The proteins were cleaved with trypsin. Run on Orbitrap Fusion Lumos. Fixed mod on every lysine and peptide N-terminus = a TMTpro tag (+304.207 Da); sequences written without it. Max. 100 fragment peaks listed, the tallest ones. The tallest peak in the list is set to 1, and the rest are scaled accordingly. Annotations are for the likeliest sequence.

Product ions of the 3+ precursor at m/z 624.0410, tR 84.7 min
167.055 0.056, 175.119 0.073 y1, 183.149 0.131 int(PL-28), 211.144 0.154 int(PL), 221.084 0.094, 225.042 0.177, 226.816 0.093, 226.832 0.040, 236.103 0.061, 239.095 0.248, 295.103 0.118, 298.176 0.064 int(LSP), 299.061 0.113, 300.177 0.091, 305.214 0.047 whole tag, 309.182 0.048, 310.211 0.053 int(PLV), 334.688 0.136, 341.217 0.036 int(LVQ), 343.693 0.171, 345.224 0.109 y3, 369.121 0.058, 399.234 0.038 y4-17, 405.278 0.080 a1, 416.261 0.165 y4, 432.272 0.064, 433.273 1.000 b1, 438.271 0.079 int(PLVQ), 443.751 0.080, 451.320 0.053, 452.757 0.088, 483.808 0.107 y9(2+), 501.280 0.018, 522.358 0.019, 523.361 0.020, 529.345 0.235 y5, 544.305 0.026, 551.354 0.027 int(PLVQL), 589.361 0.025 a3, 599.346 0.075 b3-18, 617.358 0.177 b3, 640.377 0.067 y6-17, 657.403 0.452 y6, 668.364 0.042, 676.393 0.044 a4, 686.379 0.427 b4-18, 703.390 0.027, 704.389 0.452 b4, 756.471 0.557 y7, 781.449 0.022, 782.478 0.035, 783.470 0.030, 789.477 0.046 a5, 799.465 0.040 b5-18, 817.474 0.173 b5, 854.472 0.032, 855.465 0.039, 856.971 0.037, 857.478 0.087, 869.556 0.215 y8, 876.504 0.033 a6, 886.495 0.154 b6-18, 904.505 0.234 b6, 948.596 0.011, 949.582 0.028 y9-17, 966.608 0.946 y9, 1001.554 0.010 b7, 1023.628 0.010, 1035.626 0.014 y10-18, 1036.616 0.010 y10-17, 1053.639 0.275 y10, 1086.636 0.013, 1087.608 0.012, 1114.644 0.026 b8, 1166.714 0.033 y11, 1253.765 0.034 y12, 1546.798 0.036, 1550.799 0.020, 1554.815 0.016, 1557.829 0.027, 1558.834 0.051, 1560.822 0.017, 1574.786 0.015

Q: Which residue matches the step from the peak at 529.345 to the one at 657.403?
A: Spacing 128.058 -> glutamine (Q), residue mass 128.059.

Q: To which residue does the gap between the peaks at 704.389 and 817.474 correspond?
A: Gap 113.085: leucine or isoleucine (L/I), residue mass 113.084.

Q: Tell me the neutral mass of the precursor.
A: 1869.101 Da, found by subtracting 1.00728 from the m/z and multiplying the difference by 3.

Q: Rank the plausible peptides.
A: QPSSLSPLVQLAGIR - 99%

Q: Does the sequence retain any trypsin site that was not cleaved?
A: No.

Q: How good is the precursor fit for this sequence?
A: Since the calculated m/z is 624.0409, the error works out to +0.2 ppm.